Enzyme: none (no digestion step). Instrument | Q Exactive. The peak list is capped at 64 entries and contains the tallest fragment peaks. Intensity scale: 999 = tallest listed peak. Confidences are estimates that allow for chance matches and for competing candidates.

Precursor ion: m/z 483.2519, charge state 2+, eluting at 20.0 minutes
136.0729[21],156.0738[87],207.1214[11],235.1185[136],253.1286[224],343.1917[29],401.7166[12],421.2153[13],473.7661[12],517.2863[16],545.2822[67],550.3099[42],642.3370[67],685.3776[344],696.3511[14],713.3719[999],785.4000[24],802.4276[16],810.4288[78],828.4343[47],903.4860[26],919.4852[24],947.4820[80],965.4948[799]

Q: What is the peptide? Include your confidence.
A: {"YPRGAPAPH": "99%"}

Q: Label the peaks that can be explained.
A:
y(1) 156.0738
y(2) 253.1286
y(4) 421.2153
y(8) 802.4276
y(8)++ 401.7166
b(5) 545.2822
b(6) 642.3370
b(7) 713.3719
b(8) 810.4288
y(2)-H2O 235.1185
y(8)-NH3 785.4000
b(7)-NH3 696.3511
a(5) 517.2863
a(7) 685.3776
precursor 965.4948
internal-PRGAPA 550.3099
Imm-Y 136.0729